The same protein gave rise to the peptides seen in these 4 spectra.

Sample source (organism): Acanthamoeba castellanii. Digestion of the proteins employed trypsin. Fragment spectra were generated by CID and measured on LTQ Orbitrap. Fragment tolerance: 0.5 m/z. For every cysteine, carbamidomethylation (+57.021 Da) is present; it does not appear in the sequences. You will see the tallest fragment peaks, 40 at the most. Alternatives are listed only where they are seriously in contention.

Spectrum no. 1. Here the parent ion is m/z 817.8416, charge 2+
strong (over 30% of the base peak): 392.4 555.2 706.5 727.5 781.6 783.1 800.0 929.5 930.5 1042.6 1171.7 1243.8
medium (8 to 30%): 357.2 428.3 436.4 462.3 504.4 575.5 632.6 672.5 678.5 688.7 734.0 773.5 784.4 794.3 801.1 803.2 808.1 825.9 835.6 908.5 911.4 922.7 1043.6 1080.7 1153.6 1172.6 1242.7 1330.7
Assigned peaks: 392.4 [y3], 436.4 [a5], 555.2 [y4], 575.5 [b6-H2O], 706.5 [b7], 727.5 [y6], 773.5 [y14-H2O++], 908.5 [b9], 911.4 [y8-H2O], 929.5 [y8], 930.5 [y8 iso1], 1042.6 [y9], 1043.6 [y9 iso1], 1080.7 [b11], 1153.6 [y10-H2O], 1171.7 [y10], 1172.6 [y10 iso1], 1242.7 [y11], 1243.8 [b12]
Call: AYASAEIDSGDYGCR
Confidence: 0.99
Other contenders: nothing close

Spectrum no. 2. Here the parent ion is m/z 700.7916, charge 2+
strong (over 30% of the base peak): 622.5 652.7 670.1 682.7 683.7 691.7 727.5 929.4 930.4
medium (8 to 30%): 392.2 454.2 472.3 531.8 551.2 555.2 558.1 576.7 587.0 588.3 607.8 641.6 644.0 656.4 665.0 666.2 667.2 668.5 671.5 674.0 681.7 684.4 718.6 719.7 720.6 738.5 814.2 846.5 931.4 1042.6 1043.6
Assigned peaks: 392.2 [y3], 454.2 [b5-H2O], 472.3 [b5], 555.2 [y4], 656.4 [b7-H2O or y12-H2O++], 670.1 [y5], 691.7 [prec-H2O++], 727.5 [y6], 814.2 [y7], 846.5 [b9], 929.4 [y8], 930.4 [y8 iso1], 1042.6 [y9]
Call: ASAEIDSGDYGCR
Confidence: 0.99
Other contenders: nothing close

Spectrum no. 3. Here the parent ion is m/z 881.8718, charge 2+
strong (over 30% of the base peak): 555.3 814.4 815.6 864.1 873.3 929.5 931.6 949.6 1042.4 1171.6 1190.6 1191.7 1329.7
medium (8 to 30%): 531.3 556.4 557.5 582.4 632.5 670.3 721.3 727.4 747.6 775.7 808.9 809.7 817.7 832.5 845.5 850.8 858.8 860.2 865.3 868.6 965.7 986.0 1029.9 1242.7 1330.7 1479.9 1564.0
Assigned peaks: 555.3 [y4], 556.4 [y4 iso1], 670.3 [y5], 721.3 [b7], 727.4 [y6], 808.9 [y15-H2O++], 814.4 [y7], 873.3 [prec-H2O++], 929.5 [y8], 931.6 [b9-H2O], 949.6 [b9], 1042.4 [y9], 1171.6 [y10], 1190.6 [b12-H2O], 1191.7 [b12-H2O iso1], 1242.7 [y11], 1329.7 [y12], 1330.7 [y12 iso1]
Call: QAYASAEIDSGDYGCR
Confidence: 0.99
Other contenders: nothing close

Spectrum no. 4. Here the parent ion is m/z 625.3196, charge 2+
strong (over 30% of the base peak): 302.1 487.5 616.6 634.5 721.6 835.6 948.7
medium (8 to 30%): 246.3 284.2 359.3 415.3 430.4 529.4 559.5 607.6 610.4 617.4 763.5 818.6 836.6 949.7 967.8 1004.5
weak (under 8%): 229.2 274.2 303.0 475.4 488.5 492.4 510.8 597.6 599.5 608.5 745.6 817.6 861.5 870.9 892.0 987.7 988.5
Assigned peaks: 229.2 [y2-NH3], 246.3 [y2], 274.2 [a2], 284.2 [b2-H2O], 302.1 [b2], 359.3 [y3], 415.3 [b3], 430.4 [y4], 487.5 [y5], 488.5 [y5 iso1], 529.4 [b4], 599.5 [b5-NH3], 616.6 [prec-H2O++], 634.5 [y6], 721.6 [y7], 745.6 [b6-H2O], 763.5 [b6], 817.6 [y8-H2O], 818.6 [y8-NH3], 835.6 [y8], 836.6 [y8 iso1], 948.7 [y9], 949.7 [y9 iso1], 987.7 [b9-NH3]
Call: DWLNSFGAIAR
Confidence: 0.99
Other contenders: nothing close

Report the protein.
Inosine-uridine preferring nucleoside hydrolase (ACA1_265490, L8H1F8).

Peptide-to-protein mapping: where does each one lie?
QAYASAEIDSGDYGCR (73-88), AYASAEIDSGDYGCR (74-88), ASAEIDSGDYGCR (76-88), DWLNSFGAIAR (213-223).

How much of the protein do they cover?
27 of 306 amino acid residues (9%).